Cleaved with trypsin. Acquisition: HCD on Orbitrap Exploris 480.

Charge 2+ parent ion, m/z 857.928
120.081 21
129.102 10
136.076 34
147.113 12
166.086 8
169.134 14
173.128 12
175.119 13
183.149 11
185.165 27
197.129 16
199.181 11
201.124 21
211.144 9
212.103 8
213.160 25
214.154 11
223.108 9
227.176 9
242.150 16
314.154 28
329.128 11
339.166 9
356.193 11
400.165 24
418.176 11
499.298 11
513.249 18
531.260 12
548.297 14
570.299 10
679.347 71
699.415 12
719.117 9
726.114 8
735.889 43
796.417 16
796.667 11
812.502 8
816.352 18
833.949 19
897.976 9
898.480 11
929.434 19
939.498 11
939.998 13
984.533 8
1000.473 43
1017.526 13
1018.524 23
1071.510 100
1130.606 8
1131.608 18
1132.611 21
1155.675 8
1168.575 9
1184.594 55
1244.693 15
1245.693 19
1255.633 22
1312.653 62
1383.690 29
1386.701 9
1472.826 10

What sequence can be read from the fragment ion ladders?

Neutral precursor mass: 1713.841 Da, from m/z 857.928 at charge 2+.

y series read C-terminus first; origin at water plus a proton (19.018):
y1 166.086: +147.068 = F
y? 816.352: +650.266 = an unread stretch
y? 929.434: +113.082 = L/I
y? 1000.473: +71.039 = A
y? 1071.510: +71.037 = A
y? 1184.594: +113.084 = L/I
y? 1255.633: +71.039 = A
y? 1312.653: +57.020 = G
y? 1383.690: +71.037 = A
Subtract the last y ion from the whole peptide (MH+): 331.16 = an unread stretch

The b ions, taken from the N-terminus, build up from a proton (1.007):
b2 201.124: +200.117 = a mass that would fit L/I + S, or T + V
b? 531.260: +330.136 = an unread stretch
b? 1386.701: +855.441 = an unread stretch
Taking water and the last b ion from MH+ leaves 310.14 = a mass that would fit F + Y

The complement of y 1383.690 lies 131.04 from b 201.124: M
The complement of y 816.352 lies 487.20 from b 1386.701: an unread stretch
The complement of y 166.086 lies 163.07 from b 1386.701: Y

Result: [200.117 Da]MAGALAAL[487.20 Da]YF, incomplete where a mass is shown. Read L as L or I.

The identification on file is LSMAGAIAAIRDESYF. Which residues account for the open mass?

LS weighs 200.116, for the gap of 200.117.
RDES weighs 487.203, for the gap of 487.20.
Whole peptide: calculated 1713.840 Da, measured 1713.841.

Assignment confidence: almost certain
Assignments: 120.08 [imm. F]; 136.08 [imm. Y]; 166.09 [y1+]; 173.13 [a2+]; 201.12 [b2+]; 242.15 [internal-GAI]; 314.15 [b3-H2O+]; 513.25 [b6-H2O+]; 531.26 [b6+]; 816.35 [y6+]; 929.43 [y7+]; 1000.47 [y8+]; 1071.51 [y9+]; 1184.59 [y10+]; 1255.63 [y11+]; 1312.65 [y12+]; 1383.69 [y13+]; 1386.70 [b14+]